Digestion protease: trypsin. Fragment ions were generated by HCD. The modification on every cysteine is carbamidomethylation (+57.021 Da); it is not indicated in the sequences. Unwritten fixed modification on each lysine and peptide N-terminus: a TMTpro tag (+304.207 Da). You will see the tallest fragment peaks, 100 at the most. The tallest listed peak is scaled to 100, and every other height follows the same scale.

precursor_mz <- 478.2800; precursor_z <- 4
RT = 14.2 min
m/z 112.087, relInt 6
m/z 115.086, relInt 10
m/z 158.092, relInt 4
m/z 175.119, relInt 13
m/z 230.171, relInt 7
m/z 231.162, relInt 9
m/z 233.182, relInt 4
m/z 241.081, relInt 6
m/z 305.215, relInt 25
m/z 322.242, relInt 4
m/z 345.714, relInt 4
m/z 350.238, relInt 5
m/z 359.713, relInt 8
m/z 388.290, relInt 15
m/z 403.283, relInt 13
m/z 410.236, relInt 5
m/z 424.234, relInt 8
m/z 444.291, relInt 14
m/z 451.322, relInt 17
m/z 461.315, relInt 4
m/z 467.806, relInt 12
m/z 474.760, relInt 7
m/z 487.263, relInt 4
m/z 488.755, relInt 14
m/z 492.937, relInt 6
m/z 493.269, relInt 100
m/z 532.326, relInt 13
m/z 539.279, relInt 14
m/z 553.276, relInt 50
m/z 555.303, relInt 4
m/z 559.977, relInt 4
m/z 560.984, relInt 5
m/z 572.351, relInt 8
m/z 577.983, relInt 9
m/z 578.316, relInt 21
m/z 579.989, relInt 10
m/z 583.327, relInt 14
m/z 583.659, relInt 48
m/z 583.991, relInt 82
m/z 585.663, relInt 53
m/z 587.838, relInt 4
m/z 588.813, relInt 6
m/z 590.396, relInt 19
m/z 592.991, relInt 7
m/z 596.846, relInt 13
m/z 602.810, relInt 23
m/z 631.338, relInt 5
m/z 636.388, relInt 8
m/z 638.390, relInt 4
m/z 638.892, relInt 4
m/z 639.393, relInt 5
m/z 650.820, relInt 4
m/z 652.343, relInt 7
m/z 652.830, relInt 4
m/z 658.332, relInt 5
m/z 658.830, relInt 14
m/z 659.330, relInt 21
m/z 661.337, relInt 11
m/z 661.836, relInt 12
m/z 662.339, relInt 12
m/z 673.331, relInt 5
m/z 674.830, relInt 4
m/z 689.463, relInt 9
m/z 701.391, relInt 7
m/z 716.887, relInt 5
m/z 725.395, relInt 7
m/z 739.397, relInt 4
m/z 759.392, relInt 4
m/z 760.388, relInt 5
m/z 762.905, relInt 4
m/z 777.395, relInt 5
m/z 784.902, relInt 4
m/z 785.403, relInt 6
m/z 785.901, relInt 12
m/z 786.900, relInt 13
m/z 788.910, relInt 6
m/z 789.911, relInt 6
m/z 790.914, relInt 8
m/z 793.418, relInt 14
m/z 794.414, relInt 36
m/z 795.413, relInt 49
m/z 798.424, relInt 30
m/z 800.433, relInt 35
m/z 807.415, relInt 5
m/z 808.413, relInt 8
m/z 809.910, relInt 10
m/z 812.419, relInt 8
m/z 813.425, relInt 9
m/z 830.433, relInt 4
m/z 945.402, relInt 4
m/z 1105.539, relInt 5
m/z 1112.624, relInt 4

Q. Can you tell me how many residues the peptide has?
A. A total of 10 residues.

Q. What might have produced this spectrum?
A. RQEEEEVVRK [0.99]

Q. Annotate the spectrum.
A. 112.087: Imm-R-NH3 | 231.162: b1++ | 305.215: intact tag | 359.713: b3++ | 403.283: y4++ | 424.234: b4++ | 451.322: y1 | 461.315: b1 | 467.806: y5++ | 487.263: b9+++ | 488.755: b5++ | 532.326: y6++ | 553.276: b6++ | 572.351: b2-NH3 | 587.838: y7-H2O++ | 590.396: y2-NH3 | 596.846: y7++ | 602.810: b7++ | 652.343: b8++ | 689.463: y3-NH3 | 701.391: b3-NH3 | 716.887: y9-NH3++ | 725.395: y9++ | 830.433: b4-NH3 | 1105.539: b6

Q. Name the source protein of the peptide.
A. YTH domain-containing family protein 1 (YTHDF1, Q9BYJ9), residues 542 to 551.

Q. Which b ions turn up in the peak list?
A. b1, b3, b4, b5, b6, b7, b8 and b9.